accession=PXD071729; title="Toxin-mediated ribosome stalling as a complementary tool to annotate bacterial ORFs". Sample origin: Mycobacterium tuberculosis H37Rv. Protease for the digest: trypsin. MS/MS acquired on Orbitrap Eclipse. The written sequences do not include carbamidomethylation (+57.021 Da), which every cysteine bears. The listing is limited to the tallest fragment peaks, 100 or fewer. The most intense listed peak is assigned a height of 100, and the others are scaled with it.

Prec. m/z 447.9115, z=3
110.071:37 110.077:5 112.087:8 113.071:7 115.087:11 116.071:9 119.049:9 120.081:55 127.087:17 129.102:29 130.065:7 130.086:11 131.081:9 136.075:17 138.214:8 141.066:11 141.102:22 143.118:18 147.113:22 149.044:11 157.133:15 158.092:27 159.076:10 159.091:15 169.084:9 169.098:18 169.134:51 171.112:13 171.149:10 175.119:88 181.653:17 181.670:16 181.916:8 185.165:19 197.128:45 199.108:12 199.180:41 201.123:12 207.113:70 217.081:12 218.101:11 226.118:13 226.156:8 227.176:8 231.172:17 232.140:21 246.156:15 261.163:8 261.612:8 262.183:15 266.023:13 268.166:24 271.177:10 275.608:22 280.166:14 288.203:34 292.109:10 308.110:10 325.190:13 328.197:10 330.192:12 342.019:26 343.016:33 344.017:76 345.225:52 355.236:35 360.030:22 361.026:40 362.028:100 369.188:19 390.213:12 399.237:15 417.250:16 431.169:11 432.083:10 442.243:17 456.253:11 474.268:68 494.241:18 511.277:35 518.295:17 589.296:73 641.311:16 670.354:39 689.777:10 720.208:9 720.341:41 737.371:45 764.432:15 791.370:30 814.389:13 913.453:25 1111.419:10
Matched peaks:
* 175.12 = y1
* 288.20 = y2
* 345.23 = y3
* 474.27 = y4
* 589.30 = y5
* 720.34 = y6
* 791.37 = y7
* 227.18 = b2
* 355.24 = b3
* 158.09 = y1-NH3
* 271.18 = y2-NH3
* 328.20 = y3-NH3
* 456.25 = y4-H2O
* 199.18 = a2
* 268.17 = int. PVA
* 325.19 = int. QPV
* 112.09 = R-NH3 immonium
Top candidate: LIQPVAMDEGLR
ID confidence: 0.99
Molecular formula: C58H100N16O18S; Cleavages seen: 9 of 11; Observed mass: 1340.713 Da; Residues whose order the peaks leave open: P4-V5